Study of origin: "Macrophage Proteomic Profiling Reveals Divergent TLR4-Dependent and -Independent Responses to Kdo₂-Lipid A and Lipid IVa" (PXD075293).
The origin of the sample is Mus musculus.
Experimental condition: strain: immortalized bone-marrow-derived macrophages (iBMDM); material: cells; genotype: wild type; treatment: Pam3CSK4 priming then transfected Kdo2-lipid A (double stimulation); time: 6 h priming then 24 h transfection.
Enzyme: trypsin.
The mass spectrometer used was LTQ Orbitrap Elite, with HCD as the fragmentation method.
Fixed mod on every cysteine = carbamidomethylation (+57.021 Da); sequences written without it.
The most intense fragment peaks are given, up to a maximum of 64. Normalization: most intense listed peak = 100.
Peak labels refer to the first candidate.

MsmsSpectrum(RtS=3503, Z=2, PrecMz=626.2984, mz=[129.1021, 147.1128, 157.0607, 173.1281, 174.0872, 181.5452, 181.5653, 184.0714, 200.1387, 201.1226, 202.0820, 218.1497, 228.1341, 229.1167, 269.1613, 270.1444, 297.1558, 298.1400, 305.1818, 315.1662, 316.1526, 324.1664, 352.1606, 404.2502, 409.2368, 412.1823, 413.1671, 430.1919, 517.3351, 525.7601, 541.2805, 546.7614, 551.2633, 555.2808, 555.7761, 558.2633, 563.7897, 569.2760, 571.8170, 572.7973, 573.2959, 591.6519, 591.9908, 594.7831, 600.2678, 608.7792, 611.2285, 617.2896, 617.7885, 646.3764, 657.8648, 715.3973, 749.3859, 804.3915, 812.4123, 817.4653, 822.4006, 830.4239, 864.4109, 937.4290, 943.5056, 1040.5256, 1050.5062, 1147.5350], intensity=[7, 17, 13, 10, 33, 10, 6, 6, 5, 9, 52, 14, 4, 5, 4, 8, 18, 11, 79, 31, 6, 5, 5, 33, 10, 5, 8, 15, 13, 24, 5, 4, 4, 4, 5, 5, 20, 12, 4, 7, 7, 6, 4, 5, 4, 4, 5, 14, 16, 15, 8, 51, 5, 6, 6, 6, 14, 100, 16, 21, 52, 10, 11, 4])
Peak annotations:
y1-H2O: 129.10
y1: 147.11
a2: 174.09
b2-H2O: 184.07
b2: 202.08
b3-H2O: 297.16
b3-NH3: 298.14
b3: 315.17
y9^2: 525.76
y10^2: 569.28
parent-H2O^2: 617.29
parent-NH3^2: 617.79
y8: 937.43
y9: 1050.51
Putative peptide: NSLSEEIANM(ox)K 0.90
Modified residues: oxidation on M10
Molecular formula: C50H86N14O21S
Mass error: +0.8 ppm
Explained intensity: 29%
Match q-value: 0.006
Protein: Liprin-alpha-3 (Ppfia3, P60469)
Residues: 460-470
Species: Mus musculus
Neutral mass: 1250.582 Da